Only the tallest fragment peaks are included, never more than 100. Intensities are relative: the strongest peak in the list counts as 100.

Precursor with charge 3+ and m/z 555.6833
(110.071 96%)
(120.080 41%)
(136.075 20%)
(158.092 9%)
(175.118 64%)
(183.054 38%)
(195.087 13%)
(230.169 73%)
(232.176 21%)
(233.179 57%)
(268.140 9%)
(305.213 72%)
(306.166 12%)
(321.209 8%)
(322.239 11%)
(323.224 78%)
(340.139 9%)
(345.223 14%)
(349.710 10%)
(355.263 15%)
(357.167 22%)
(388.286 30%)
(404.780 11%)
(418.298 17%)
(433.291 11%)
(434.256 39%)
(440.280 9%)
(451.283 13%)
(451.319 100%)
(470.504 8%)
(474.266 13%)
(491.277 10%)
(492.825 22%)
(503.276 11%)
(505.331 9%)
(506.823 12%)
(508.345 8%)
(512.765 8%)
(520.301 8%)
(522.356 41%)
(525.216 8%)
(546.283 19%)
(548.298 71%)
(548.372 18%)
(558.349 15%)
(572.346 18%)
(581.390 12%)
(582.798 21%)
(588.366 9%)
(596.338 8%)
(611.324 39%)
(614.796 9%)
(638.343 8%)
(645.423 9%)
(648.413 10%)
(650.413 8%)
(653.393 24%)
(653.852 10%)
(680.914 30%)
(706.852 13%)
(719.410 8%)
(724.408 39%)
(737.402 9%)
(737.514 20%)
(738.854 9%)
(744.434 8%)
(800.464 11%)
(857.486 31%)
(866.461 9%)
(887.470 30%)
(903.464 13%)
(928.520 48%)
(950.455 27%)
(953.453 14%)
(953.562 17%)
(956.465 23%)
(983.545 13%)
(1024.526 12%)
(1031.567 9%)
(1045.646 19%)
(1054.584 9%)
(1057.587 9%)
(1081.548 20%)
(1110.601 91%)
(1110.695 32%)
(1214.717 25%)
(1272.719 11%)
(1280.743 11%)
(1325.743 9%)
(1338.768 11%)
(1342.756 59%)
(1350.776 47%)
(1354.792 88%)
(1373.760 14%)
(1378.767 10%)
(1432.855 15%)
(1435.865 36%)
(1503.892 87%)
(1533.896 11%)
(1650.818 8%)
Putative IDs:
1. (tmtpro)-K(tmtpro)AGFMAK(tmtpro), 99%
Mods: a TMTpro tag on the N-terminus, a TMTpro tag on K1 and a TMTpro tag on K7
Chemical formula: C58[13C]21H132N12[15N]6O17S
Calculated mass: 1664.0265 Da
Precursor error: +0.9 ppm
Matched intensity: 20%
Backbone bonds with an ion: 6 of 6
Protein match: AFG1-like ATPase (Afg1l, Q3V384)
Protein positions: 185-191
Organism: Mus musculus
Order taken from the database: none
Explained peaks:
Imm-F	120.080
cleaved tag	305.213
b2(2+)	404.780
b3(2+)	433.291
y1	451.319
y2-NH3	505.331
b4(2+)	506.823
y2	522.356
b5(2+)	572.346
y3	653.393
b1	737.514
y4	800.464
y5	857.486
y6	928.520
b6	1214.717

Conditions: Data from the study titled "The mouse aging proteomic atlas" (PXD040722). In terms of species, the sample is from Mus musculus. Sample details: strain: C57BL/6J; genotype: wild type; mixed in run: ages 6, 15, 24 and 30 months. Proteins were subjected to digestion with trypsin. MS instrument: Orbitrap Fusion Lumos.